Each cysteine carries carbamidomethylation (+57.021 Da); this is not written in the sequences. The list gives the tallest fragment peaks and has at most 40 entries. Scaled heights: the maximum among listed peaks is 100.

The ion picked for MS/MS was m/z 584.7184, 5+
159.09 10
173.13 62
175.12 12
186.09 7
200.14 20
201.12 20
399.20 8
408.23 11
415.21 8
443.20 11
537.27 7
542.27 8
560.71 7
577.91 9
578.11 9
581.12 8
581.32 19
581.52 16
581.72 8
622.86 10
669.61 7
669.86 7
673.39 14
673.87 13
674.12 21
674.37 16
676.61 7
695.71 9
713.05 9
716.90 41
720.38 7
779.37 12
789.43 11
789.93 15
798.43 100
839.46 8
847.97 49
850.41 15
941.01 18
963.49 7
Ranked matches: {"NLLRTHTTAVSARMLYKLANQEGGFK": "low"}
Identified fragments: {"a2": 200.14, "y4": 408.23, "y5": 537.27, "precursor-18(5+)": 581.12, "precursor-17(5+)": 581.32, "precursor-17(5+) isotope": 581.52, "precursor-17(5+) 2nd isotope": 581.72, "y7": 779.37, "y8": 850.41, "y9": 963.49}

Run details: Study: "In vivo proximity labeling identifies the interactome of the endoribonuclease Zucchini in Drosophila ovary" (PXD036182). The sample derives from Drosophila melanogaster. Recorded for this sample: material: ovary; genotype: transgenic Zucchini-TurboID; treatment: bait: Zucchini-TurboID; extract: streptavidin-enriched biotinylated peptides. enzyme=trypsin. Spectra from Orbitrap Eclipse, fragmentation method HCD.